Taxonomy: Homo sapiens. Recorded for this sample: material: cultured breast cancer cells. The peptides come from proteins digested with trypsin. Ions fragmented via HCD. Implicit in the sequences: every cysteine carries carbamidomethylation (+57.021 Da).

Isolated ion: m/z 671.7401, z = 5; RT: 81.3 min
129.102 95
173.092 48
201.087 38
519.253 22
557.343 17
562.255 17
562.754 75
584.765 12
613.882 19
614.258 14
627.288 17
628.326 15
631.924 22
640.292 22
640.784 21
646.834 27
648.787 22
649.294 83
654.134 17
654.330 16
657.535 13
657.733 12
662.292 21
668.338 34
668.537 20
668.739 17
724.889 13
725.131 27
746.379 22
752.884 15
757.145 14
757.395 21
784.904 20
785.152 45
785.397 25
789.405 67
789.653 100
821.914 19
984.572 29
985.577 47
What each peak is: 519.253 is y4, 746.379 is y6 +NI, 646.834 is y11 2+, 657.535 is y27 5+, 201.087 is b2 +AE, 173.092 is a2, 668.338 is prec-NH3 5+, 657.733 is y27 5+ 13C, 668.537 is prec-NH3 5+ 13C, 668.739 is prec-NH3 5+ 13C2
Peptide: AEEEYKLEKEEEISNLKAAFEKNINTER
ID confidence: 0.60